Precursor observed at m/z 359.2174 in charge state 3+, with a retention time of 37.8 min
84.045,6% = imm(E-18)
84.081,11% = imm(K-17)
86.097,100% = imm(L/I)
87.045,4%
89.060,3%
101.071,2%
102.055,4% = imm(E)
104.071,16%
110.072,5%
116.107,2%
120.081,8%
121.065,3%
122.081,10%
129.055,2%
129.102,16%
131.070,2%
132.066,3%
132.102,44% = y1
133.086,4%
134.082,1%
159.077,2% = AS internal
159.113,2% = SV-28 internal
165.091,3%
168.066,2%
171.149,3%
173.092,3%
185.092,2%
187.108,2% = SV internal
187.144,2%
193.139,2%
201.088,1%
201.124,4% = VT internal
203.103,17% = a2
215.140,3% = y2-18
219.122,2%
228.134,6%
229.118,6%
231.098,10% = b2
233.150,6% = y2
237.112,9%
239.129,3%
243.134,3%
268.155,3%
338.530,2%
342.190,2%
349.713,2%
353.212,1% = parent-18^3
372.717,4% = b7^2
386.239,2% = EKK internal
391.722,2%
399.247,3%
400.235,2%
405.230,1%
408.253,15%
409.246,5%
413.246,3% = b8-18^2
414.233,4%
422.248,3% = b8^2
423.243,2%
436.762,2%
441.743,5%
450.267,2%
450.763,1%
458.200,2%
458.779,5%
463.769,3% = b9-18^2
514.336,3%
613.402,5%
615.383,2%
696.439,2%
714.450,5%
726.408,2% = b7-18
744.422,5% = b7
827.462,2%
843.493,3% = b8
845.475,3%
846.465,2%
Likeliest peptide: TEKKASVVTL, 90%
Modifications: none; Molecular formula: C47H86N12O16; Calculated mass: 1074.6285 Da; Bonds covered: 4 of 9; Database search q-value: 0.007; Residues the ladder does not order: T1-E2, K3-V7

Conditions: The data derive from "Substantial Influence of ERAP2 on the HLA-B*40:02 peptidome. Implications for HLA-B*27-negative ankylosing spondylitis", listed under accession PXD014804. This one is from Homo sapiens. Experimental condition: strain: HMy2.C1R transfected with HLA-B*40:02; material: B lymphoblastoid cells; extract: HLA class I-bound peptides (W6/32 immunoaffinity, acid elution). Take into account that no protease digestion was applied to these peptides. Acquisition: HCD on Q Exactive.